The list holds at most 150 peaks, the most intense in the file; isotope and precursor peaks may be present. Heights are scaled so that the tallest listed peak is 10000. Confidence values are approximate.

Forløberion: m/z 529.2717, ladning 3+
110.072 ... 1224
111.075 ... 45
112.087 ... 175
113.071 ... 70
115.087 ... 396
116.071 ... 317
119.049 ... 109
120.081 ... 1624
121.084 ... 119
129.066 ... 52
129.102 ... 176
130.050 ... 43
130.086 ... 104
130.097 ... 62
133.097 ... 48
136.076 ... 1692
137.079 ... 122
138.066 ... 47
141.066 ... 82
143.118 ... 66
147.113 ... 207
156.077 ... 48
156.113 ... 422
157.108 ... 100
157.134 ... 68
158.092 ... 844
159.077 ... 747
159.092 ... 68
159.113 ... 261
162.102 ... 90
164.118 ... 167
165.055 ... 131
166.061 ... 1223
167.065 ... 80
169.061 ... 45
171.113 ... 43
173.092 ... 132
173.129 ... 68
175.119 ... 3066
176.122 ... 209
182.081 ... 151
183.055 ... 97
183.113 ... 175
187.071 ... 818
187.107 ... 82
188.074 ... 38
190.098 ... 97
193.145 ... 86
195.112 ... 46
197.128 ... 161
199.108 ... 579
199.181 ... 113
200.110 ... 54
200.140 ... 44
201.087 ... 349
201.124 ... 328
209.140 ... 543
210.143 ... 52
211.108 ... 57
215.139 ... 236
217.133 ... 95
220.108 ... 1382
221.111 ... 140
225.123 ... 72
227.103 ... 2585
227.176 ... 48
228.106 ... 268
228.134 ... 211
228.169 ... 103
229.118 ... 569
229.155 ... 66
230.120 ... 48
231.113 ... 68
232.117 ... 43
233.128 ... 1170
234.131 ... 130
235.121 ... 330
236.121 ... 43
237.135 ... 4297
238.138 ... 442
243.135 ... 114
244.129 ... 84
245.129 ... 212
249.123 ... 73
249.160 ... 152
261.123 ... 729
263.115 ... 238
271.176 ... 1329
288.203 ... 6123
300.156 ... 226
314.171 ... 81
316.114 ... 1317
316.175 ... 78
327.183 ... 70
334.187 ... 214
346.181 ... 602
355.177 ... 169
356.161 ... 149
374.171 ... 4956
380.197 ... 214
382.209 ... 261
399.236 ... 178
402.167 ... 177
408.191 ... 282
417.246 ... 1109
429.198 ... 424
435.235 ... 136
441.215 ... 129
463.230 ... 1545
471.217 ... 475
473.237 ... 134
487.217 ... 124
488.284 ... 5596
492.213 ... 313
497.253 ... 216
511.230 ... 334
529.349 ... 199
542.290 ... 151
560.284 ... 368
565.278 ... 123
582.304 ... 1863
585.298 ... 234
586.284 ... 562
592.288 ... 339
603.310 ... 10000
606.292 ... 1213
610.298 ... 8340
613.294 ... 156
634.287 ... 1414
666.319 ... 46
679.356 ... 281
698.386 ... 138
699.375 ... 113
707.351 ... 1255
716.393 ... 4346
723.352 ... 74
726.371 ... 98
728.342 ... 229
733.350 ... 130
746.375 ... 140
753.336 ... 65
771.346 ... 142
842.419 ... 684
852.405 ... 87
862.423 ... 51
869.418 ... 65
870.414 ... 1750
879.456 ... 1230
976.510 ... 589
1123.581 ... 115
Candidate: VHPEFPYIDAEIR, probability 99%
Mods: none
Molecular formula: C74H108N18O21
Calculated monoisotopic mass: 1584.7936 Da
Backbone bonds with an ion: 11 of 12
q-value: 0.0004
Neutral mass: 1584.793 Da
Assignments: 110.072 is immonium H, 111.075 is immonium H isotope, 112.087 is immonium R-NH3, 120.081 is immonium F, 121.084 is immonium F isotope, 136.076 is immonium Y, 137.079 is immonium Y isotope, 157.108 is y1-H2O, 158.092 is y1-NH3, 159.077 is internal DA-CO, 173.092 is internal AE-CO, 175.119 is y1, 176.122 is y1 isotope, 187.071 is internal DA, 188.074 is internal DA isotope, 199.108 is internal PE-CO, 200.110 is internal PE-CO isotope, 201.087 is internal AE, 201.124 is internal ID-CO, 209.140 is a2, 210.143 is a2 isotope, 215.139 is internal EI-CO, 217.133 is internal FP-CO, 225.123 is internal EI-H2O, 227.103 is internal PE, 228.106 is internal PE isotope, 229.118 is internal ID, 230.120 is internal ID isotope, 233.128 is internal PY-CO, 234.131 is internal PY-CO isotope, 235.121 is internal HP, 237.135 is b2, 238.138 is b2 isotope, 243.135 is internal EI, 245.129 is internal FP, 261.123 is internal PY, 271.176 is y2-NH3, 288.203 is y2, 300.156 is internal IDA, 314.171 is internal AEI, 316.114 is internal DAE, 316.175 is b3-H2O, 334.187 is b3, 356.161 is internal PEF-H2O, 374.171 is internal PEF, 399.236 is y3-H2O, 408.191 is internal FPY, 417.246 is y3, 429.198 is internal IDAE, 435.235 is a4, 463.230 is b4, 488.284 is y4, 511.230 is internal HPEF, 582.304 is a5, 585.298 is y5-H2O, 586.284 is y5-NH3, 592.288 is b5-H2O, 603.310 is y5, 610.298 is b5, 634.287 is internal PEFPY, 679.356 is a6, 698.386 is y6-H2O, 707.351 is b6, 716.393 is y6, 842.419 is a7, 852.405 is b7-H2O, 862.423 is y7-NH3, 870.414 is b7, 879.456 is y7, 976.510 is y8, 1123.581 is y9

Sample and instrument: Species listed for the study: Spodoptera frugiperda and Trichoplusia ni. Sample conditions: strain: Sf21; material: cells; extract: tryptic peptides, high pH reversed-phase prefractionated; method: MaxQuant Andromeda peak list, HCD FTMS. For digestion, trypsin was used. Where isotope peaks gave a fragment's charge, it was converted to its singly charged m/z.